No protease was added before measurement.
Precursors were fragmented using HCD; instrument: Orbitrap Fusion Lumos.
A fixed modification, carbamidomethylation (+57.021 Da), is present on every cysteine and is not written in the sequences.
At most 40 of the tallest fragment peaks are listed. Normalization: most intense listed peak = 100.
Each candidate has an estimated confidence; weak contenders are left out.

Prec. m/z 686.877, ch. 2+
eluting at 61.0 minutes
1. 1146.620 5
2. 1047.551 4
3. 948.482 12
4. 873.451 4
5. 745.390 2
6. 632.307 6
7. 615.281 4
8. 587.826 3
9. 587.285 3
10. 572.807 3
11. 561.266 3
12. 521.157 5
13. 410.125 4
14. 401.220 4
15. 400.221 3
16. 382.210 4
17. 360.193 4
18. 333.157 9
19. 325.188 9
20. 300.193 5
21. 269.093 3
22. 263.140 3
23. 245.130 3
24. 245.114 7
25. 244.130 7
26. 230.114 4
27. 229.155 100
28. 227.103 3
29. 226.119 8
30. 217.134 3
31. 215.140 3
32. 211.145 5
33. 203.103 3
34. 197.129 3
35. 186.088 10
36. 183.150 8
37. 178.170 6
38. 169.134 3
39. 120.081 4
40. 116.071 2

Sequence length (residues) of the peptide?
14 residues long.

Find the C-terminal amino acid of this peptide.
Leucine or isoleucine, i.e. L/I.

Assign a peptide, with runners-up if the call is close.
  ANFIDAIGAVTAPI - 99%

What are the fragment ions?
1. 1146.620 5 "unknown"
2. 1047.551 4 "unknown"
3. 948.482 12 "unknown"
4. 873.451 4 "b9+"
5. 745.390 2 "b7+"
6. 632.307 6 "b6+"
7. 615.281 4 "b6-NH3+"
8. 587.826 3 "unknown"
9. 587.285 3 "unknown"
10. 572.807 3 "unknown"
11. 561.266 3 "b5+"
12. 521.157 5 "unknown"
13. 410.125 4 "unknown"
14. 401.220 4 "unknown"
15. 400.221 3 "unknown"
16. 382.210 4 "unknown"
17. 360.193 4 "unknown"
18. 333.157 9 "b3+"
19. 325.188 9 "unknown"
20. 300.193 5 "y3+"
21. 269.093 3 "unknown"
22. 263.140 3 "unknown"
23. 245.130 3 "unknown"
24. 245.114 7 "unknown"
25. 244.130 7 "unknown"
26. 230.114 4 "unknown"
27. 229.155 100 "y2+"
28. 227.103 3 "unknown"
29. 226.119 8 "unknown"
30. 217.134 3 "unknown"
31. 215.140 3 "unknown"
32. 211.145 5 "y2-H2O+"
33. 203.103 3 "unknown"
34. 197.129 3 "unknown"
35. 186.088 10 "b2+"
36. 183.150 8 "unknown"
37. 178.170 6 "unknown"
38. 169.134 3 "unknown"
39. 120.081 4 "Imm-F"
40. 116.071 2 "unknown"

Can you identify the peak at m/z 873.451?
m/z 873.451 is due to b9+, that is, the first 9 residues (ANFIDAIGA), charge 1+.